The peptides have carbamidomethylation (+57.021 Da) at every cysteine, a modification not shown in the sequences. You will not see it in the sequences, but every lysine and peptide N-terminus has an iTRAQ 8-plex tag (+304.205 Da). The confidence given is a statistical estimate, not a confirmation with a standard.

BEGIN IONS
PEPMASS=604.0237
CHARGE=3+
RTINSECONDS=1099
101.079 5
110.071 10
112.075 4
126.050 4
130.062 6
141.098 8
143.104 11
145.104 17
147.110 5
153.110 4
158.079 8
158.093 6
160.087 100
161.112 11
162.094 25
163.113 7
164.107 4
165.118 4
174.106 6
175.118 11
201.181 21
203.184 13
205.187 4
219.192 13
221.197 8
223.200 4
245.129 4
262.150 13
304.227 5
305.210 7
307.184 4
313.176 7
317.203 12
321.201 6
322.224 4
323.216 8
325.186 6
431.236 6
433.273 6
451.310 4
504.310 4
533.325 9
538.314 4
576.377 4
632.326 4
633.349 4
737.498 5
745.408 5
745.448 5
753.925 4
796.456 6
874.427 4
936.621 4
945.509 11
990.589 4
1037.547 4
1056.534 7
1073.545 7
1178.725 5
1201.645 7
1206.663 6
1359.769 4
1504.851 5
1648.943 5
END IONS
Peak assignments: y1 +R (175.118) | y2 +S (262.150) | y5 +LQE (632.326) | y6 +I (745.408) | y8 +AE (945.509) | y9 +Q (1073.545) | b1 +K (737.498) | b3 +QA (936.621) | b4^2+ +E (533.325) | b5 +I (1178.725) | y1-NH3 (158.093) | y2-NH3 (245.129) | y9-NH3 (1056.534) | cleaved tag (305.210)
Suggested sequence: KQAEILQESR
Est. probability: 99%
Modified residues: only the fixed ones | Formula: C64[13C]14H136N22[15N]2O24 | Error: -4.2 ppm | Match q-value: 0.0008 | Source protein: Tubulin-specific chaperone A (Tbca, P48428) | Species: Mus musculus | Residues whose order the peaks leave open: L6-E8

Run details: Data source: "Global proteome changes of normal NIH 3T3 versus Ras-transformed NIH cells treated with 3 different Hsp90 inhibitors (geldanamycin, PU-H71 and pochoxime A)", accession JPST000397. Sample organism: Mus musculus. Recorded for this sample: material: cultured fibroblast cells; time: 24 h treatment; medium: DMEM with 10% fetal bovine serum; mixed in run: normal NIH-3T3 and Ras-transformed NIH-3T3 cells treated with vehicle (DMSO), geldanamycin, PU-H71 or pochoxime A. The peptides result from digestion with trypsin. Instrument for these spectra: TripleTOF 5600.